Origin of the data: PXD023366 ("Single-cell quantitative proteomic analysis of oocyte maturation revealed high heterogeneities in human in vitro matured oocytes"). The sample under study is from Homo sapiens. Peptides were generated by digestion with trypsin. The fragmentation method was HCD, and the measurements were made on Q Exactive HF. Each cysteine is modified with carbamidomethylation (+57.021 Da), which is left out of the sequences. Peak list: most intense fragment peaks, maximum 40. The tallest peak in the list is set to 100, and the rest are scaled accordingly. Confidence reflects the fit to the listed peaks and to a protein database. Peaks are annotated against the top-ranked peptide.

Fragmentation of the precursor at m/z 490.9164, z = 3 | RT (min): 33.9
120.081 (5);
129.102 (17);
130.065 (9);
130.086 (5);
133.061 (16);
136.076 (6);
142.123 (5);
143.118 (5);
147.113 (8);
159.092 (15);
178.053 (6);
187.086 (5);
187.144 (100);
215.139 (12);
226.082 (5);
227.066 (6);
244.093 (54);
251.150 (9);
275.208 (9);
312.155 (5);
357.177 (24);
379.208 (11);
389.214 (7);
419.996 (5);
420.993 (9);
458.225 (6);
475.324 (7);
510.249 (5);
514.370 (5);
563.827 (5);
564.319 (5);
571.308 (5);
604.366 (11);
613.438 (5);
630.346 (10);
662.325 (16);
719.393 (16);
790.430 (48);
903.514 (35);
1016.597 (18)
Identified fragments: 129.102 y1-H2O, 130.086 y1-NH3, 147.113 y1, 159.092 imm W, 251.150 b2, 379.208 b3, 389.214 y3, 510.249 b4, 662.325 y5
Top hit: LHQMWLSWNQK
Match confidence: 90%
Elemental formula: C68H99N19O16S
Monoisotopic mass: 1469.7238 Da
Error: +2.4 ppm
Organism: Homo sapiens
Neutral mass: 1469.727 Da
Order taken from the database: L1-H2, W5-L6, S7-W8, N9-Q10